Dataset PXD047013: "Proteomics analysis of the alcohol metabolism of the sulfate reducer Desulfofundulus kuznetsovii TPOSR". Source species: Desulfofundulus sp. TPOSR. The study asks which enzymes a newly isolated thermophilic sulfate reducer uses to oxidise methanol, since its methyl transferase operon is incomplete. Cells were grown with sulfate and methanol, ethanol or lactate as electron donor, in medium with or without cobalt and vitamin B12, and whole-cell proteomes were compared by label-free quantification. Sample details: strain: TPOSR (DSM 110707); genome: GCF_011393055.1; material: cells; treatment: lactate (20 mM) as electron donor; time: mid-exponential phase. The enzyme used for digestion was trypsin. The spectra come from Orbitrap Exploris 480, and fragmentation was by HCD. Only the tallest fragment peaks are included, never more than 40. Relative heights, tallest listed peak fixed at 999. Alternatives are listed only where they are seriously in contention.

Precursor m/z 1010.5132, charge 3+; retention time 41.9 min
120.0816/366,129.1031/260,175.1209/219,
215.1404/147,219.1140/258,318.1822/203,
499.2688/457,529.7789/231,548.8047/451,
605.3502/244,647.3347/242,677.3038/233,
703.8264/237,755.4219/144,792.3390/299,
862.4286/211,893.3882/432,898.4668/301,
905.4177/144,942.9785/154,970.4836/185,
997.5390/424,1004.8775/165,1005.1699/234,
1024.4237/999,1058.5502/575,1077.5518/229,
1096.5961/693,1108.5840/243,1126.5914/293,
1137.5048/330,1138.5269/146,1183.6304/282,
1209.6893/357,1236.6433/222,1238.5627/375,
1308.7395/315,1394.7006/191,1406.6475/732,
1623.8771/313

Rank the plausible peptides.
ALREEGLEVVLVNSNPATIMTDANMADR (confidence 0.99)

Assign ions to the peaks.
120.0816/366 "unassigned",129.1031/260 "unassigned",175.1209/219 "y(1)",
215.1404/147 "internal-TI",219.1140/258 "unassigned",318.1822/203 "unassigned",
499.2688/457 "b(9)++",529.7789/231 "unassigned",548.8047/451 "b(10)++",
605.3502/244 "b(11)++",647.3347/242 "unassigned",677.3038/233 "y(6)",
703.8264/237 "y(13)++",755.4219/144 "b(14)++",792.3390/299 "y(7)",
862.4286/211 "unassigned",893.3882/432 "y(8)",898.4668/301 "b(8)",
905.4177/144 "unassigned",942.9785/154 "unassigned",970.4836/185 "unassigned",
997.5390/424 "b(9)",1004.8775/165 "unassigned",1005.1699/234 "unassigned",
1024.4237/999 "y(9)",1058.5502/575 "unassigned",1077.5518/229 "unassigned",
1096.5961/693 "b(10)",1108.5840/243 "unassigned",1126.5914/293 "unassigned",
1137.5048/330 "y(10)",1138.5269/146 "unassigned",1183.6304/282 "unassigned",
1209.6893/357 "b(11)",1236.6433/222 "unassigned",1238.5627/375 "y(11)",
1308.7395/315 "b(12)",1394.7006/191 "unassigned",1406.6475/732 "y(13)",
1623.8771/313 "b(15)"

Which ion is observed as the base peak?
The ion y(9) gives the peak at m/z 1024.4237; it corresponds to the last 9 residues (MTDANMADR), charge 1+.